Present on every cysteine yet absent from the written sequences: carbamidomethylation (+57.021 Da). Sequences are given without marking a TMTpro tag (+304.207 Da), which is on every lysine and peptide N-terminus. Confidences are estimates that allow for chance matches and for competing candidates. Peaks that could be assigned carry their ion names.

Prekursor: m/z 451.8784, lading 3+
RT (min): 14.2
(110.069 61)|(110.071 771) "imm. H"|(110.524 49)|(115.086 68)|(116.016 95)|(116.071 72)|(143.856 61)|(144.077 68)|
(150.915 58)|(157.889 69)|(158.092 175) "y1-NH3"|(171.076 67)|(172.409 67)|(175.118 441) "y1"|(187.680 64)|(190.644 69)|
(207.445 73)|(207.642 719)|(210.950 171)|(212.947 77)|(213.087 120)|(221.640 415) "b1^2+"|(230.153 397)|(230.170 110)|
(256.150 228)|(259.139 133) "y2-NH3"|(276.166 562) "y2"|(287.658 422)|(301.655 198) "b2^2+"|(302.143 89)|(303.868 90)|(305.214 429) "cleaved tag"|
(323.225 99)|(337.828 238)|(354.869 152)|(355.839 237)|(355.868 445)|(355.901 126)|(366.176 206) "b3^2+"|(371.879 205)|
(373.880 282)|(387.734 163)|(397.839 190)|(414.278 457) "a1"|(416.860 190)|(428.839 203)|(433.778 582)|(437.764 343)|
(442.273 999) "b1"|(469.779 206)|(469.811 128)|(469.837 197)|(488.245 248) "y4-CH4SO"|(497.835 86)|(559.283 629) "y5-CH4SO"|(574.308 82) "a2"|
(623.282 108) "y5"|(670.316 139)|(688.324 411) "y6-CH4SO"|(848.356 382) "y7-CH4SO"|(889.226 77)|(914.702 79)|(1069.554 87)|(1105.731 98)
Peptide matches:
* HCEAM[Oxidation]ETR - near certain, 98%
Calculated mass: 1352.6138 Da
Precursor error: -0.3 ppm
Share of listed intensity explained: 46%
Cleavages seen: 5 of 7
Neutral mass: 1352.613 Da

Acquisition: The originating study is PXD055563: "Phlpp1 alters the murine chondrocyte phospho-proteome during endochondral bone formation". Derived from Mus musculus. The sample: material: chondrocytes; extract: total protein (unenriched); fraction: 09. Proteins were subjected to digestion with trypsin. The measurements were made on Orbitrap Fusion Lumos.